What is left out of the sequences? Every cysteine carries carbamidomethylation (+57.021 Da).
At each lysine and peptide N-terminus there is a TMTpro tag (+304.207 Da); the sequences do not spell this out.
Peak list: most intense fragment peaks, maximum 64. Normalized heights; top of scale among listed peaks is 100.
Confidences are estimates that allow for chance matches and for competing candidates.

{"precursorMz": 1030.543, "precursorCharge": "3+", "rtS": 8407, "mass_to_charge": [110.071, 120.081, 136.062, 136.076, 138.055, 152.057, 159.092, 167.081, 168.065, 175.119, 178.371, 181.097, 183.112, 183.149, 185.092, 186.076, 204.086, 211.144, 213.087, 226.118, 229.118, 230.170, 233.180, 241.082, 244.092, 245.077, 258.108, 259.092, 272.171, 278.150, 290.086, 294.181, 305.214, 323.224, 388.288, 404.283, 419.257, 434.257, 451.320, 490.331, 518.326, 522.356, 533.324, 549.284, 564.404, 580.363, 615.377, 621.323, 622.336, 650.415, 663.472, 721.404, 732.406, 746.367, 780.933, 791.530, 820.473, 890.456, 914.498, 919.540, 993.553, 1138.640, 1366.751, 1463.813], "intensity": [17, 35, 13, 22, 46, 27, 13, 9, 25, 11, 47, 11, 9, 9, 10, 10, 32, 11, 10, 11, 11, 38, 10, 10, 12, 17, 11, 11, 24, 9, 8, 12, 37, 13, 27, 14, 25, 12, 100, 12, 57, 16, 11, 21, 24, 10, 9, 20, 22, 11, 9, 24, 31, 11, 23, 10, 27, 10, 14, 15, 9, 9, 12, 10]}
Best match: NVPPPSIEPLT[Phospho]PPPLYDEVQAK (confidence 0.60) or NVPPPS[Phospho]IEPLTPPPLYDEVQAK (confidence 0.25)
Positional isomers that this scan does not fully resolve.
Source protein: Transmembrane protein 51 (Tmem51, Q99LG1)
Residues: 220-241
Organism: Mus musculus
Measured neutral mass: 3088.607 Da
Explained peaks under the best match: 451.320 is y_1, 522.356 is y_2, 650.415 is y_3, 993.553 is y_6, 1366.751 is y_9, 1463.813 is y_10, 732.406 is y_10^2, 780.933 is y_11^2, 419.257 is b_1, 518.326 is b_2, 615.377 is b_3, 1138.640 is b_8, 490.331 is a_2, 294.181 is int. VPP, 621.323 is int. PPPSIE, 136.076 is imm Y, 305.214 is tag ion

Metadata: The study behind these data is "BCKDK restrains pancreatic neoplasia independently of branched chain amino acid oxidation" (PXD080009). Species of origin: Mus musculus. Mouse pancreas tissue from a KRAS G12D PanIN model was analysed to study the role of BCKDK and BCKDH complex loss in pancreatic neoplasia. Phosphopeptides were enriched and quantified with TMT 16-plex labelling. Sample details: material: pancreas tissue; extract: phosphopeptide enrichment (Fe-NTA). The digestion used trypsin. MS/MS on Orbitrap Fusion Lumos, fragmentation by HCD.